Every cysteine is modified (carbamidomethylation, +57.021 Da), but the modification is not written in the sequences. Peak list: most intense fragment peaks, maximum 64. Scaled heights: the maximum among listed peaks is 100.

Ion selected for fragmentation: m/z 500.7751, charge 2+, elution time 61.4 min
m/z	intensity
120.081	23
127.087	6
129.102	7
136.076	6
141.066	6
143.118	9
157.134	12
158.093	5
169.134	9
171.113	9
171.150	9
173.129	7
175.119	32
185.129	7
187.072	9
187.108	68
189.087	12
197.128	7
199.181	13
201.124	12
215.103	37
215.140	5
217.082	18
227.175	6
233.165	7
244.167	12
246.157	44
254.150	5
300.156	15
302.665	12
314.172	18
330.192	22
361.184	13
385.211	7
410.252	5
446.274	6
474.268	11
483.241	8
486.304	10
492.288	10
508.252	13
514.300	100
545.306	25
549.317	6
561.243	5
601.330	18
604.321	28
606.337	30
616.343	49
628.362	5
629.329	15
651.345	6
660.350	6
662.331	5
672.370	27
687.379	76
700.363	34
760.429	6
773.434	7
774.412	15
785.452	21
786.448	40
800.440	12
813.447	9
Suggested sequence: DVVAAAIDAR
ID confidence: almost certain
Error: +0.7 ppm | Matched intensity: 39% | Bond coverage: 8 of 9 | Protein match: L-aspartate oxidase (nadB, P9WJJ9) | Taxon: Mycobacterium tuberculosis | Neutral mass: 999.536 Da
Peak assignments: {"158.093": "y1-NH3", "175.119": "y1", "187.108": "a2", "215.103": "b2", "246.157": "y2", "314.172": "b3", "361.184": "y3", "385.211": "b4", "474.268": "y4", "545.306": "y5", "616.343": "y6", "687.379": "y7", "786.448": "y8"}
Likely also present: ADIADPLER (2+, m/z 500.26): b2 187.072, b3 300.156, y4 514.300, y5 629.329, y6 700.363, y7 813.447

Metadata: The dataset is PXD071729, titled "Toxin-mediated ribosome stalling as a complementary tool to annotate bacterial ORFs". The sample under study is from Mycobacterium tuberculosis H37Rv. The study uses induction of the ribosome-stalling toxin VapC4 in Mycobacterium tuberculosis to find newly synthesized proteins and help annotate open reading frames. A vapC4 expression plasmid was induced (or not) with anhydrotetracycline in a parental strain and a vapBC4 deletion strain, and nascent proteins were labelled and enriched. Peptides were produced with trypsin as the protease. What were the spectra measured on? Orbitrap Eclipse.